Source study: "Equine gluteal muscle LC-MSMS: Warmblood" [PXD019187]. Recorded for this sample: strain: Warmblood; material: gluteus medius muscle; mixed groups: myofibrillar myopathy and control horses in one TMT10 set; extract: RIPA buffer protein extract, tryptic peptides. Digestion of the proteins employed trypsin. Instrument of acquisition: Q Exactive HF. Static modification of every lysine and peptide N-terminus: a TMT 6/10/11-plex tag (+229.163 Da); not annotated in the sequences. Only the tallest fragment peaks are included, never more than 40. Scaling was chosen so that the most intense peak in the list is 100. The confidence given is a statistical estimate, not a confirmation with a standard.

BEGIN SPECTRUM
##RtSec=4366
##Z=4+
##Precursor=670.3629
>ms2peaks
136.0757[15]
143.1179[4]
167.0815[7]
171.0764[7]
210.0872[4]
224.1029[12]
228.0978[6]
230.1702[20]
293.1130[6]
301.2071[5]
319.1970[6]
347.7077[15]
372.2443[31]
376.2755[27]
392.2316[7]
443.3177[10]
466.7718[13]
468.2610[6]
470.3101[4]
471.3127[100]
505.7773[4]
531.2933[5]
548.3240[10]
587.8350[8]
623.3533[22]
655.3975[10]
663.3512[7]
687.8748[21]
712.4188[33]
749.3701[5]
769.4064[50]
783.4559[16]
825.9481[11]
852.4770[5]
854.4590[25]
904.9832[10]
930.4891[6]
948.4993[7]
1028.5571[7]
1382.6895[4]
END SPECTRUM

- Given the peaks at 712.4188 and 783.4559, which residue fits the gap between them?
  A difference of 71.0371 is observed; it matches alanine (A), residue mass 71.0371.

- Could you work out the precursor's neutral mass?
  The expression (m/z − 1.00728) × 4 evaluates to 2677.422 Da.

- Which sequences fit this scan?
  AAVPSGASTGIYEALELRDGDK
Confidence: 99%

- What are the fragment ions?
  376.2755 (y1) | 548.3240 (y3) | 663.3512 (y4) | 466.7718 (y6++) | 531.2933 (y7++) | 587.8350 (y8++) | 623.3533 (y9++) | 687.8748 (y10++) | 769.4064 (y11++) | 825.9481 (y12++) | 854.4590 (y13++) | 904.9832 (y14++) | 948.4993 (y15++) | 301.2071 (b1) | 372.2443 (b2) | 471.3127 (b3) | 655.3975 (b5) | 712.4188 (b6) | 783.4559 (b7) | 1028.5571 (b10) | 852.4770 (b8-H2O) | 443.3177 (a3) | 293.1130 (internal YE) | 136.0757 (immonium Y) | 230.1702 (whole tag)